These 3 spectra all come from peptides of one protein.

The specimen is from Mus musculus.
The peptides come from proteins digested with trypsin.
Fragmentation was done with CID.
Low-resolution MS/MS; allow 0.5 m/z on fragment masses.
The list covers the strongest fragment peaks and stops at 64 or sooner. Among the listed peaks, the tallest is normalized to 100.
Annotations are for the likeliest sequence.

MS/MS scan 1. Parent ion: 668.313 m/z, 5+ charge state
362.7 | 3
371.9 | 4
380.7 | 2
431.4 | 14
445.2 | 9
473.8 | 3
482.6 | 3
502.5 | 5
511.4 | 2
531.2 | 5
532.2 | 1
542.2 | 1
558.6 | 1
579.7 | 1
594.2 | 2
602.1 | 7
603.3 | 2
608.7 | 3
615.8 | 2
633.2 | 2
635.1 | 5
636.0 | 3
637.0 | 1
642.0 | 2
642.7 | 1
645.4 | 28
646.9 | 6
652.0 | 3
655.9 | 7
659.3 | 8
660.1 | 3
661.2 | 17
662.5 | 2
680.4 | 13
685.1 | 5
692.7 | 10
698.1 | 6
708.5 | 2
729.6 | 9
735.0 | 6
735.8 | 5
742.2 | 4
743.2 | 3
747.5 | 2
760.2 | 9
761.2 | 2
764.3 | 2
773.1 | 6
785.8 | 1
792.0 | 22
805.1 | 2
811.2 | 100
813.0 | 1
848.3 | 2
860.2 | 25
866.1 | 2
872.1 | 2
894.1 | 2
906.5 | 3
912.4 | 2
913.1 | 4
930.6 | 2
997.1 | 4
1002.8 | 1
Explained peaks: 692.7 = y17^3+, 792.0 = y20^3+ +GLQ, 811.2 = y21^3+ +G, 860.2 = y22^3+ +F, 531.2 = b3 +[TMT6plex]-STL, 602.1 = b4 +A, 659.3 = b5 +G, 760.2 = b6 +T, 532.2 = b3 iso1, 603.3 = b4 iso1, 660.1 = b5 iso1, 761.2 = b6 iso1
Top candidate: [TMT6plex]-STLAGTFGGLQGDHAHEMENSEDTYERR 99%

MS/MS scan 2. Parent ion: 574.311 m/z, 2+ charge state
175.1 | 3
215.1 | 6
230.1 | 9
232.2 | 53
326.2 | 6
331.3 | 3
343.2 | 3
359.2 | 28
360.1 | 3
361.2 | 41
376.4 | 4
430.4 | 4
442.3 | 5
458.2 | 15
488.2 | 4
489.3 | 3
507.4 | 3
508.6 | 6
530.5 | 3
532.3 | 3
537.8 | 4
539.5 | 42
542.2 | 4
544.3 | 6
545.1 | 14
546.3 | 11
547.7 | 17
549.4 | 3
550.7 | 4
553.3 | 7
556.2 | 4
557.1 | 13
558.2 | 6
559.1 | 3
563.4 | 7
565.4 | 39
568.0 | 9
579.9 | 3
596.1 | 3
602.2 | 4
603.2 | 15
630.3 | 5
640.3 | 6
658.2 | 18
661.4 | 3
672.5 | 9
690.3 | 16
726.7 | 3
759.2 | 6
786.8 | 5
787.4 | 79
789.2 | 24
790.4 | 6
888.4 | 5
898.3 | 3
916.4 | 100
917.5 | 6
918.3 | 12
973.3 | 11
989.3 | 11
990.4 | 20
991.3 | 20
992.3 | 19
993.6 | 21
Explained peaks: 175.1 = y1 +R, 232.2 = y2 +G, 361.2 = y3 +E, 603.2 = y5 +LE, 690.3 = y6 +S, 789.2 = y7 +V, 359.2 = b1 +[TMT6plex]-E, 458.2 = b2 +V, 545.1 = b3 +S, 658.2 = b4 +L, 787.4 = b5 +E, 916.4 = b6 +E, 973.3 = b7 +G, 215.1 = y2-NH3, 640.3 = b4-H2O, 898.3 = b6-H2O, 888.4 = a6, 565.4 = p-H2O^2+, 360.1 = b1 iso1, 790.4 = y7 iso1, 917.5 = b6 iso1
Top candidate: [TMT6plex]-EVSLEEGR 99%

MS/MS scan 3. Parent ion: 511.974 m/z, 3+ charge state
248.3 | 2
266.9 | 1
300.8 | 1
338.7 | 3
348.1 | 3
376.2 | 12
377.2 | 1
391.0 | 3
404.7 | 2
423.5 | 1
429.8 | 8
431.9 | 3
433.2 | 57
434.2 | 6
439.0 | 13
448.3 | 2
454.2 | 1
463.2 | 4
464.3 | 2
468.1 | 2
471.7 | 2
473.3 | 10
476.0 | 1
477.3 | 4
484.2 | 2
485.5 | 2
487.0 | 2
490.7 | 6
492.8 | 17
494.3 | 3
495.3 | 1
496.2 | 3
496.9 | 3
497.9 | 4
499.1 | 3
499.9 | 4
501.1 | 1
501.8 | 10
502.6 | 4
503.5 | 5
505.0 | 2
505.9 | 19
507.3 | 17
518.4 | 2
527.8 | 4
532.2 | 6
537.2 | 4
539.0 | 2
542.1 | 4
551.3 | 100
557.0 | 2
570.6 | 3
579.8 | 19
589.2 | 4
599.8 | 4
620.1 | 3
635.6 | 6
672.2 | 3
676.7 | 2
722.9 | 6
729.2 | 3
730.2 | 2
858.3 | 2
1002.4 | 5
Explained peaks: 376.2 = y1 +K[TMT6plex], 433.2 = y2 +G, 532.2 = y3 +V, 589.2 = y4 +G, 338.7 = y5^2+ +S, 672.2 = b4, 858.3 = b6 +GE, 429.8 = b6^2+, 473.3 = b7^2+ +S, 1002.4 = b8 +G, 501.8 = b8^2+, 551.3 = b9^2+ +V, 579.8 = b10^2+ +G, 492.8 = b8-H2O^2+, 505.9 = p-H2O^3+, 377.2 = y1 iso1, 434.2 = y2 iso1
Top candidate: [TMT6plex]-VMLVGESGVGK[TMT6plex] 98%

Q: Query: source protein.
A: GTP-binding protein REM 2 (Rem2, Q8VEL9).

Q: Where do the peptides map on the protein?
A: VMLVGESGVGK (118-128), STLAGTFGGLQGDHAHEMENSEDTYERR (129-156), EVSLEEGR (239-246).

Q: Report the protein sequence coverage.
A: 47/341 residues (14%).